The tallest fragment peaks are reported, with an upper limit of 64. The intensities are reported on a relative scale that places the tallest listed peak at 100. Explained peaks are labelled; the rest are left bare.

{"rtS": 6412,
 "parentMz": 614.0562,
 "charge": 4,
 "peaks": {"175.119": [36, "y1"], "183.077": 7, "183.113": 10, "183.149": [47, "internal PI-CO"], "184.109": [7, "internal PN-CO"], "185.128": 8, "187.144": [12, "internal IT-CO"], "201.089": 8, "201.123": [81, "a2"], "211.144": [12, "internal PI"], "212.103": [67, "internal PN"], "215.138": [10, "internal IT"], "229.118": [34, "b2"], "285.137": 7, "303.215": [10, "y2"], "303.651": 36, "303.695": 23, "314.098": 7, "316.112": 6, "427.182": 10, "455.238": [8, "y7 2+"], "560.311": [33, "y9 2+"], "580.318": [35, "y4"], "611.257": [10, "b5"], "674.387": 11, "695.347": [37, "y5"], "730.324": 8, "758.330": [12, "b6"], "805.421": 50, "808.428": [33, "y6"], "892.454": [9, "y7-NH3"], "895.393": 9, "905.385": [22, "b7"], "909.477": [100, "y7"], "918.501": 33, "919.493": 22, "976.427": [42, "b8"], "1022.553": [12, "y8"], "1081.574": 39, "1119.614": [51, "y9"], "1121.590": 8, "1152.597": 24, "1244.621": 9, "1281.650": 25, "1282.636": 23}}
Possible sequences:
1. DIMNHFFAFPNPITLDNYKR - near certain
Modifications: none
Elemental formula: C114H165N29O30S
Calculated monoisotopic mass: 2452.1998 Da
Share of listed intensity explained: 65%
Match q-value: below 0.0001
From protein: Multiple sugar-binding transport system permease protein MsmG (msmG, Q00751)
Location: 40-59
Neutral mass: 2452.196 Da
Order not shown by the fragments: D1-I2, M3-H5, F9-N11, N17-Y18
Likely interfering peptide: IDDTIEAYIMEEIKR [z=3] - y6 at 805.421; y7 at 918.501; y8 at 1081.574; y10 at 1281.650

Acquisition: The sample material stems from Streptococcus mutans serotype C. The digest was prepared with trypsin. Instrument of acquisition: Q Exactive HF.